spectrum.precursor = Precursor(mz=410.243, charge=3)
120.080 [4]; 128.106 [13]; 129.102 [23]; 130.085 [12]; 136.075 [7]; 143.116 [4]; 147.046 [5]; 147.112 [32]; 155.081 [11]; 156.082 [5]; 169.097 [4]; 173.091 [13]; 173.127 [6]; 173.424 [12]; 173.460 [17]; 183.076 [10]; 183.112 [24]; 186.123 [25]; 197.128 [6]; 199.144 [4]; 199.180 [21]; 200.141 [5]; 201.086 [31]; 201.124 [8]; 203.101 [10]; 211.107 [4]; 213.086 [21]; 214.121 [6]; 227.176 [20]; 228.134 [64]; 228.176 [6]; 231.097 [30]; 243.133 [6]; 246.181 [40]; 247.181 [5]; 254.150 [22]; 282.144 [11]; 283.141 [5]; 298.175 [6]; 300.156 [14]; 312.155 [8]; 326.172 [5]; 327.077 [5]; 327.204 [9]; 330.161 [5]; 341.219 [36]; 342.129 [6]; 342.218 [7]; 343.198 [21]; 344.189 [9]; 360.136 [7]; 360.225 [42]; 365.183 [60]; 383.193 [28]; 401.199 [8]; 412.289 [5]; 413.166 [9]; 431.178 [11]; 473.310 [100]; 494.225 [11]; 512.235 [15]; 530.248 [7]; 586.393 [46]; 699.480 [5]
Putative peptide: EAVTEIILNVK (prob. 99%)
Explained intensity: 69%
Bond coverage: 9 of 10
Protein match: DNA-directed RNA polymerase subunit alpha (rpoA, Q8RE44)
Position in protein: 75-85
Species: Fusobacterium nucleatum
Marked peaks: y1 147.112; y2 246.181; y3 360.225; y4 473.310; y5 586.393; y6 699.480; b2 201.086; b3 300.156; b4 401.199; b5 530.248; y1-H2O 129.102; y1-NH3 130.085; y3-NH3 343.198; b2-H2O 183.076; b3-H2O 282.144; b4-H2O 383.193; b5-H2O 512.235; a2 173.091; int. VT-CO 173.127; int. VT-H2O 183.112; int. II-CO 199.180; int. LN-CO 200.141; int. VT 201.124; int. TE-CO 203.101; int. TE-H2O 213.086; int. II 227.176; int. LN 228.134; int. TE 231.097; int. EI 243.133; int. LNV 327.204; int. ILN 341.219

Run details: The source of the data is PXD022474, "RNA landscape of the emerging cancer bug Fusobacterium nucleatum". Derived from Fusobacterium nucleatum subsp. nucleatum ATCC 23726. Sample details: strain: ATCC 23726. Protease for the digest: trypsin. Spectra were recorded on Orbitrap Fusion using HCD fragmentation.